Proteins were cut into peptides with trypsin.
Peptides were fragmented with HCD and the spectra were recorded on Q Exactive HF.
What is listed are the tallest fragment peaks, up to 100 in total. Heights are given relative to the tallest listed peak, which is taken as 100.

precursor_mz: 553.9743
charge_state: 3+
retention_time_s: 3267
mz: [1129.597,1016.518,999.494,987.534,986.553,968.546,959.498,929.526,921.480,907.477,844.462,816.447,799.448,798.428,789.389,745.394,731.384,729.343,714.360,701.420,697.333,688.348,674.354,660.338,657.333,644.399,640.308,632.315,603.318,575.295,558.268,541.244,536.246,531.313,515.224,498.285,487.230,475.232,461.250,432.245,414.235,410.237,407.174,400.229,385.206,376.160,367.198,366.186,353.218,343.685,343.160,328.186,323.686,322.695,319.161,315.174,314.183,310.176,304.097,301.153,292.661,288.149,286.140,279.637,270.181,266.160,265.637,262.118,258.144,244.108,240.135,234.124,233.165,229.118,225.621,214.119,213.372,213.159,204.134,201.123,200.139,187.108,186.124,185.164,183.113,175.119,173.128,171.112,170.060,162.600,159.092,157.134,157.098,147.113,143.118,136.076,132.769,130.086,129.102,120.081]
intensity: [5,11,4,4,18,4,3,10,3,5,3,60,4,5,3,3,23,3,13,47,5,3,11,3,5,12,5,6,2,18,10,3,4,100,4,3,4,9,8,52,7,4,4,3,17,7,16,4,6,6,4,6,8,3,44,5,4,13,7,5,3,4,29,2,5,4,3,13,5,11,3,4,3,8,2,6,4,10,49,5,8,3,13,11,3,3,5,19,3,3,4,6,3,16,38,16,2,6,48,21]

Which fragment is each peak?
{"147.113": "y1+", "204.134": "y2+", "319.161": "y3+", "432.245": "y4+", "531.313": "y5+", "266.160": "y5++", "644.399": "y6+", "701.420": "y7+", "816.447": "y8+", "929.526": "y9+", "986.553": "y10+", "200.139": "b2+", "314.183": "b3+", "461.250": "b4+", "575.295": "b5+", "288.149": "b5++", "674.354": "b6+", "731.384": "b7+", "844.462": "b8+", "959.498": "b9+", "1016.518": "b10+", "1129.597": "b11+", "129.102": "y1-H2O+", "130.086": "y1-NH3+", "186.124": "y2-H2O+", "187.108": "y2-NH3+", "301.153": "y3-H2O+", "414.235": "y4-H2O+", "798.428": "y8-H2O+", "968.546": "y10-H2O+", "183.113": "b2-NH3+", "558.268": "b5-NH3+", "279.637": "b5-NH3++", "657.333": "b6-NH3+", "714.360": "b7-NH3+", "999.494": "b10-NH3+", "143.118": "internal GL-CO", "157.098": "internal VG", "171.112": "internal GL", "185.164": "internal IV-CO", "201.123": "internal LD-CO", "213.159": "internal IV", "214.119": "internal NV", "229.118": "internal LD", "234.124": "internal NF-CO", "262.118": "internal NF", "270.181": "internal VGL", "286.140": "internal GLD", "328.186": "internal VLD", "343.160": "internal GLDG", "376.160": "internal NFN", "385.206": "internal VGLD", "475.232": "internal NFNV", "120.081": "F immonium"}

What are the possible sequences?
1) AKNFNVGLDGIVLDGK: 0.99

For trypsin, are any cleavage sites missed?
1, C-terminal to K2.

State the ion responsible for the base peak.
m/z 531.313 = y5+; the last 5 residues (VLDGK), charge 1+.